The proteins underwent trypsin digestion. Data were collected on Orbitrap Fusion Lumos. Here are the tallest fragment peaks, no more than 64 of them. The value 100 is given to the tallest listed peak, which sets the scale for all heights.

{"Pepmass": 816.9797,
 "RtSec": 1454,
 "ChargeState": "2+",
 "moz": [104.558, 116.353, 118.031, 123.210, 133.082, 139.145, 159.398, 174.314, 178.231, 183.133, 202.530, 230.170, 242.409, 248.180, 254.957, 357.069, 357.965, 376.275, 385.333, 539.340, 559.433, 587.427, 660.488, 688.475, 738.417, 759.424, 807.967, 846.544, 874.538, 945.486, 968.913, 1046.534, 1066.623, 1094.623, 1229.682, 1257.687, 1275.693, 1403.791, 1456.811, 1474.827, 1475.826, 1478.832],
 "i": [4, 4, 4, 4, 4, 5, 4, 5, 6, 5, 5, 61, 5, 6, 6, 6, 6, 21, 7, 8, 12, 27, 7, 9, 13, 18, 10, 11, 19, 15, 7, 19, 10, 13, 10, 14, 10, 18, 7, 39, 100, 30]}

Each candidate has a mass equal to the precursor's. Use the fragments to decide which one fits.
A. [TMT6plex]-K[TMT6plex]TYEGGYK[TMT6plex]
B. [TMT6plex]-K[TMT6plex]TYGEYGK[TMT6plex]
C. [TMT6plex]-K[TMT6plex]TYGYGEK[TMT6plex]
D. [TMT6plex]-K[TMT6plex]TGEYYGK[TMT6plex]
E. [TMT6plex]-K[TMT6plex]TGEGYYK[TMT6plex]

Answer: E
How many b and y ions does each candidate match? 8 for A, 6 for B, 6 for C, 8 for D and 10 for E.

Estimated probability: 0.98
Annotated peaks: 376.275 is y1 | 539.340 is y2 | 759.424 is y4 | 945.486 is y6 | 1046.534 is y7 | 587.427 is b1 | 688.475 is b2 | 874.538 is b4 | 1094.623 is b6 | 1257.687 is b7 | 559.433 is a1 | 846.544 is a4 | 1066.623 is a6 | 230.170 is intact tag